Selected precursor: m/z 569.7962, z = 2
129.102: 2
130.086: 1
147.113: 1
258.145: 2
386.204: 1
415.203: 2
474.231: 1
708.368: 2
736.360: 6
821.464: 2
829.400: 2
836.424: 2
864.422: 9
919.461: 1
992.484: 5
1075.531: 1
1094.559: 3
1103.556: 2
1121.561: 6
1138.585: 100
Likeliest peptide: TTDRYVQQK
Assignment confidence: 99%
PTMs: none; Elemental formula: C48H79N15O17; Mass error: +0.0 ppm; Intensity explained: 89%; Backbone bonds with an ion: 5 of 8
Assignments: 1138.585: prec | 864.422: b7 | 736.360: b6 | 992.484: b8 | 708.368: a6 | 836.424: a7 | 258.145: y2-NH3 | 129.102: y1-H2O | 821.464: y6 | 386.204: y3-NH3 | 919.461: y7-NH3 | 147.113: y1 | 130.086: y1-NH3 | 474.231: b4

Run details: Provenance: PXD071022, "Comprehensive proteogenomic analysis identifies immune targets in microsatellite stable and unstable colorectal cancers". Source species: Homo sapiens. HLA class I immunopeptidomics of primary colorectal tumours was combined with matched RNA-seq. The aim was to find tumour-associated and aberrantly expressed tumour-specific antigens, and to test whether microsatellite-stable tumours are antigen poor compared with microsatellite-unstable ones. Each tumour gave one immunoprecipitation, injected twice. Recorded for this sample: material: primary tumor tissue (colon); clinical group: gastrointestinal stromal tumor; extract: HLA class I peptides (W6/32 immunoprecipitation). Undigested sample; no protease applied. Which instrument? Orbitrap Ascend.